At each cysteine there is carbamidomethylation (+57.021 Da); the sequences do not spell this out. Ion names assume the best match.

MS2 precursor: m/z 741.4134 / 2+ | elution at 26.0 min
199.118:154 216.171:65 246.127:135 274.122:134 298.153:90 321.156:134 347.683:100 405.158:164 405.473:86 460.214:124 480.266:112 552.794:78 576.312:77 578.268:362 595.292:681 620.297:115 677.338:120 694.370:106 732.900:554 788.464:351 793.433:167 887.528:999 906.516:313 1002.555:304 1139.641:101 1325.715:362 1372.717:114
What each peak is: [(576.312, "y6+"), (788.464, "y8+ +VL"), (887.528, "y9+ +V"), (1002.555, "y10+ +D"), (1325.715, "y13+ +SVH"), (480.266, "b4+"), (595.292, "b5+ +D"), (694.370, "b6+ +V"), (793.433, "b7+ +V"), (906.516, "b8+ +L"), (460.214, "y5-NH3+"), (578.268, "b5-NH3+"), (677.338, "b6-NH3+"), (732.900, "prec-NH3++")]
Peptide: RSVHDVVLVGGSTR (strong, 90%)
Calculated mass: 1480.8110 Da
Explained intensity: 76%
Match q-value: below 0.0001
Observed mass: 1480.812 Da
Residues whose order the peaks leave open: S2-H4, V9-R14

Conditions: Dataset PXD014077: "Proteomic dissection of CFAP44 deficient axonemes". The sample comes from Leishmania mexicana MHOM/GT/2001/U1103. The enzyme used for digestion was trypsin. Recorded with HCD fragmentation (instrument: Q Exactive).